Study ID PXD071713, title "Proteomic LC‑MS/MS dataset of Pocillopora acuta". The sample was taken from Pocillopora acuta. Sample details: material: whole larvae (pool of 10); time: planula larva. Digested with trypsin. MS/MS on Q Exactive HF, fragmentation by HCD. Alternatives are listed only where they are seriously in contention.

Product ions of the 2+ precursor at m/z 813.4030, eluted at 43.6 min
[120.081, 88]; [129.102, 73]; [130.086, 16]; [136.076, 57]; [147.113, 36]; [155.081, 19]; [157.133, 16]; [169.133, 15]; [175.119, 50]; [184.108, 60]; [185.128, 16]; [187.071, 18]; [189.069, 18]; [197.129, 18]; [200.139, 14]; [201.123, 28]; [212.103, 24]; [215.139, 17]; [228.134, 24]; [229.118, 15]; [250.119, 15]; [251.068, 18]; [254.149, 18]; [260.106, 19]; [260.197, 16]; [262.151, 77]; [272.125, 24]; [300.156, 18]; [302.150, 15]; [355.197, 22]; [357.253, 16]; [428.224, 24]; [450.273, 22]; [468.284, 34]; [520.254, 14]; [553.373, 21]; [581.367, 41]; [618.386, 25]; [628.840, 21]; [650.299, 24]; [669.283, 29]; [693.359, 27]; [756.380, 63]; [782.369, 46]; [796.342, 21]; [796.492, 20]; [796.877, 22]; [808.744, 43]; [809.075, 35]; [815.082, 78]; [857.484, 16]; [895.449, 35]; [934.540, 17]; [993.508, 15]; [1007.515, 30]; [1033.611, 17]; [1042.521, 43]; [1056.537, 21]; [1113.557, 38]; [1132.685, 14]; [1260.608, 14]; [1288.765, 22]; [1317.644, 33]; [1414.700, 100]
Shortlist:
  NPPGFAFILYEDSR | 0.99
Share of listed intensity explained: 41%; Cleavages seen: 10 of 13; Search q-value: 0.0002; Order not shown by the fragments: G4-F5, Y10-D12
Peak annotations:
120.081,F immonium
136.076,Y immonium
175.119,y1
184.108,a2
212.103,b2
262.151,y2
302.150,int PGF
520.254,int PGFAF
669.283,y5
756.380,y13 2+
782.369,y6
895.449,y7
1042.521,y8
1113.557,y9
1317.644,y11
1414.700,y12